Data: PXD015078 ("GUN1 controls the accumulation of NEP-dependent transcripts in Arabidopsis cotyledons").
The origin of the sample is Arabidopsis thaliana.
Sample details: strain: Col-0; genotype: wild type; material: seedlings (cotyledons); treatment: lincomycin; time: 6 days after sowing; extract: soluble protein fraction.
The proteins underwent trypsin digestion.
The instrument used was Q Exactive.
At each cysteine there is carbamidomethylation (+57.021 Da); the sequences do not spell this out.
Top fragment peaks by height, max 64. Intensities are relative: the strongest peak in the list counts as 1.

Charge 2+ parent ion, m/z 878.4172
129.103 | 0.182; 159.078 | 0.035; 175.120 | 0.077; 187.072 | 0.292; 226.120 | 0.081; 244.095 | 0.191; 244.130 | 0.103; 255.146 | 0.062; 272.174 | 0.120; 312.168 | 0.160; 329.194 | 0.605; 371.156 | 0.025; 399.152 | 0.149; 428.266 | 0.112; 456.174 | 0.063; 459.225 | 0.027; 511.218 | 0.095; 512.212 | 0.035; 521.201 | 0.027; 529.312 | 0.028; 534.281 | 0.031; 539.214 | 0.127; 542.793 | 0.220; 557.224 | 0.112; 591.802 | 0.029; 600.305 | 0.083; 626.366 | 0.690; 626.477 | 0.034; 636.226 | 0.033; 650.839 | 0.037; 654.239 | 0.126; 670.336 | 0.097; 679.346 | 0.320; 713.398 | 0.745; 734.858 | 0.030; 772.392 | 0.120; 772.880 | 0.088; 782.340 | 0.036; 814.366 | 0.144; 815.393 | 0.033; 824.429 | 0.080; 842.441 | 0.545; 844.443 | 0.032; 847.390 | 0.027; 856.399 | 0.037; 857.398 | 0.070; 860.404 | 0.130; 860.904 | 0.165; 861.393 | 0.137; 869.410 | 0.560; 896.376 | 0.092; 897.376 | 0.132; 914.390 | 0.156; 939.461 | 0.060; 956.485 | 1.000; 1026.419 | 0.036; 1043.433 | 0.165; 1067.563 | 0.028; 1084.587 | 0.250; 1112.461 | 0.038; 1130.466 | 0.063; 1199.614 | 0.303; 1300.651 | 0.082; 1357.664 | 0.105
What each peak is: 175.120 y1+, 272.174 y2+, 329.194 y3+, 428.266 y4+, 529.312 y5+, 626.366 y6+, 713.398 y7+, 842.441 y8+, 956.485 y9+, 1084.587 y10+, 542.793 y10++, 1199.614 y11+, 600.305 y11++, 1300.651 y12+, 650.839 y12++, 1357.664 y13+, 679.346 y13++, 399.152 b4+, 456.174 b5+, 557.224 b6+, 914.390 b9+, 1043.433 b10+, 1130.466 b11+, 255.146 y2-NH3+, 312.168 y3-NH3+, 824.429 y8-H2O+, 939.461 y9-NH3+, 1067.563 y10-NH3+, 534.281 y10-NH3++, 591.802 y11-NH3++, 670.336 y13-H2O++, 734.858 y14-H2O++, 539.214 b6-H2O+, 654.239 b7-H2O+, 782.340 b8-H2O+, 896.376 b9-H2O+, 897.376 b9-NH3+, 1026.419 b10-NH3+, 1112.461 b11-H2O+, 371.156 a4+, 869.410 p-H2O++, 159.078 internal TG, 187.072 internal GE, 244.095 internal NE, 244.130 internal DK, 459.225 internal TDKN
Possible identities:
#1 [Gln->pyro-Glu]-QTGEGTDKNESPTVGPR (confidence 99%)
Mods: cyclisation to pyroglutamate on the N-terminus | Calculated monoisotopic mass: 1754.8071 Da | Precursor error: +7.2 ppm | Explained intensity: 85% | Bonds covered: 13 of 16 | Source protein: WD-40 repeat-containing protein MSI4 (MSI4, O22607) | Protein positions: 269-285 | Neutral mass: 1754.820 Da | Order not fixed by the main ion series: Q1-E4